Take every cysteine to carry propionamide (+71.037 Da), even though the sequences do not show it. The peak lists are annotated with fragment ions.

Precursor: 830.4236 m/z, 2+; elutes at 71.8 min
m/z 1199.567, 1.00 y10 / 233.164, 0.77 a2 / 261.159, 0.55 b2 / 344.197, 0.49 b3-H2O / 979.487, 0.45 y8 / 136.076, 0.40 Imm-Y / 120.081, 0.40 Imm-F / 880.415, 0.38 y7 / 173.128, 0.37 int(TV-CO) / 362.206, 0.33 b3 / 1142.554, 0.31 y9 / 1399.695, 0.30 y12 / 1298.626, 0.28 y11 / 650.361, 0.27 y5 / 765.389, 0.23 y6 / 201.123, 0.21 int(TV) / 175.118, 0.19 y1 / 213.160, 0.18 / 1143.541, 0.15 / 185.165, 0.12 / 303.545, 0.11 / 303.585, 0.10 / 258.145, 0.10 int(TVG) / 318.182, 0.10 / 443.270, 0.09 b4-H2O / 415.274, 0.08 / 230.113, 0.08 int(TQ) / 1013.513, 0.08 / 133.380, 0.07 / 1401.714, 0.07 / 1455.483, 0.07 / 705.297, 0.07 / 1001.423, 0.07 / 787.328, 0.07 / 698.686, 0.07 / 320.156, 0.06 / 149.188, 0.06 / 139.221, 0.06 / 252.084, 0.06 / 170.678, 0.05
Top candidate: FITVGYVDDTQFVR
Reliability: 99%
Alternative assignments: none in contention
Formula: C77H114N18O23
Theoretical neutral mass: 1658.8304 Da
Bonds covered: 9 of 13
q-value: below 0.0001
Measured neutral mass: 1658.833 Da
Stretches of unproven order: F1-I2, T10-V13

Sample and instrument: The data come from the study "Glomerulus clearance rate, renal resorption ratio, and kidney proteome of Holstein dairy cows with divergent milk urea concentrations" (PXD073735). Sampled organism(s): Bos taurus. Recorded for this sample: strain: German Holstein; material: kidney cortex and medulla; medium: total mixed ration, 15% crude protein. The proteins were cleaved with trypsin. Instrument used: Q Exactive HF.